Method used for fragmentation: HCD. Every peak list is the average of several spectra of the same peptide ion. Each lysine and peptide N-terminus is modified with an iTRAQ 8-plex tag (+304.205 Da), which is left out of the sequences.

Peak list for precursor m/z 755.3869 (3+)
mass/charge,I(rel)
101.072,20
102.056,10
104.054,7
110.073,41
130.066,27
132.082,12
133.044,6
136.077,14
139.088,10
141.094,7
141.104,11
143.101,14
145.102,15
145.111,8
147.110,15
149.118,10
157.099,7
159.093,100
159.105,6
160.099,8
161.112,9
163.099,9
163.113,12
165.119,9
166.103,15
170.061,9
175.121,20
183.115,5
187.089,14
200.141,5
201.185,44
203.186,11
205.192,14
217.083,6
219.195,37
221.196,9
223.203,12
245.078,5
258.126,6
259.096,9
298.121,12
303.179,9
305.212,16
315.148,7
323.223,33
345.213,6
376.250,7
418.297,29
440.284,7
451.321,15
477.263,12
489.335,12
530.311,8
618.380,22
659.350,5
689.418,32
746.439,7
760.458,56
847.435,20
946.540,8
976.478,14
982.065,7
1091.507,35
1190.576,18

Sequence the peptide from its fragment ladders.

The precursor at m/z 755.3869, charge 3+, has a neutral mass of 2263.139 Da.

Reading the y ions from the C-terminus, with water plus a proton (19.018) as the start:
y1 175.121: +156.103 = R
y(n) 303.179: +128.058 = maybe Q, or A + G; order not shown
y(n) 530.311: +227.132 = maybe A + R, or L/I + N, or Q + V; order not shown
y(n) 659.350: +129.039 = E
y(n) 847.435: +188.085 = maybe S + T; order not shown
y(n) 976.478: +129.043 = E
y(n) 1091.507: +115.029 = possibly D
y(n) 1190.576: +99.069 = V
MH+ exceeds the last y ion by 1073.57, corresponding to a stretch of undetermined residues

In the b series, reading runs from the N-terminus and begins at a proton (1.007):
b1 418.297: +417.290 = L/I with the terminal +304.21
b2 489.335: +71.038 = A
b3 618.380: +129.045 = E
b4 689.418: +71.038 = A
b5 760.458: +71.040 = A
b6 946.540: +186.082 = W

Across the two ladders, b 946.540 to the complement of y 1190.576: 128.04 = Q

From these steps alone: LAEAAWQV<gap 115.029>E<gap 188.085>E<gap 227.132><gap 128.058>R. Any L could be I.

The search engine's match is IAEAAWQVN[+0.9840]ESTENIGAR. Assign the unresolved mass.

N[+0.9840] accounts for the 115.029 gap (calc. 115.027).
ST accounts for the 188.085 gap (calc. 188.080).
NI accounts for the 227.132 gap (calc. 227.127).
GA accounts for the 128.058 gap (calc. 128.059).
Its calculated mass is 2263.139 Da, and the precursor gives 2263.139.

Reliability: 99%
Fragment annotation: 101.072 (imm(Q)) | 102.056 (imm(E)) | 159.093 (imm(W)) | 160.099 (imm(W) M+1) | 175.121 (y1) | 303.179 (y3) | 305.212 (cleaved tag) | 418.297 (b1) | 489.335 (b2) | 530.311 (y5) | 618.380 (b3) | 659.350 (y6) | 689.418 (b4) | 760.458 (b5) | 847.435 (y8) | 946.540 (b6) | 976.478 (y9) | 1091.507 (y10) | 1190.576 (y11)